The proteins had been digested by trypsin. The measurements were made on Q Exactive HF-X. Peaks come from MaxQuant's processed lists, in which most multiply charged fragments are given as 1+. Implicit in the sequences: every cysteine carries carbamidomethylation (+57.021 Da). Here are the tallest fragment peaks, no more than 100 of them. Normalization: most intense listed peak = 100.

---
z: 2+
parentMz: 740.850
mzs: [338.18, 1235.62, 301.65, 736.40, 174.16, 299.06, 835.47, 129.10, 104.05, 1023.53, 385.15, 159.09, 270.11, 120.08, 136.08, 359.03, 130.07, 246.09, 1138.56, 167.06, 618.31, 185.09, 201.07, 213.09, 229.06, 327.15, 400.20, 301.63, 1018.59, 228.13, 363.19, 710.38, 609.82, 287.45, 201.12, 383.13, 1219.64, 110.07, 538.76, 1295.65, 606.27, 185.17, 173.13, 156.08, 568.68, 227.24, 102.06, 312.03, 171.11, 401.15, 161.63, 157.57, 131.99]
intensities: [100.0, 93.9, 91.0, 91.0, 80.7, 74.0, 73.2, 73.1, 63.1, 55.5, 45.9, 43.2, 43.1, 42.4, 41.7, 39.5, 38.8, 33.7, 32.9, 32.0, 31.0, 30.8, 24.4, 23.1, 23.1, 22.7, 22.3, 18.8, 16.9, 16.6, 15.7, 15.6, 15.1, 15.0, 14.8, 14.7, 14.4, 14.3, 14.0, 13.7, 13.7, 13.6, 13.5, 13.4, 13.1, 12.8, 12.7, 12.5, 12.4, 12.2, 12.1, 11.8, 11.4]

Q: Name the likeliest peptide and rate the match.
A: MNPDGMVGLLDYR
Assignment confidence: 99%

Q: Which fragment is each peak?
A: y2 at 338.18 | y11 at 1235.62 | y6 at 736.40 | y7 at 835.47 | imm M at 104.05 | y9 at 1023.53 | internal-PDG at 270.11 | imm Y at 136.08 | b2 at 246.09 | y10 at 1138.56 | y11++ at 618.31 | b2-NH3 at 229.06 | internal-PDGM at 401.15

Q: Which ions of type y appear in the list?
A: y2, y6, y7, y9, y10 and y11.

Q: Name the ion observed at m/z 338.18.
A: m/z: 338.18 | Ion: y2 | Description: the last 2 residues (YR), charge 1+

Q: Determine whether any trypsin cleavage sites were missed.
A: The peptide contains none.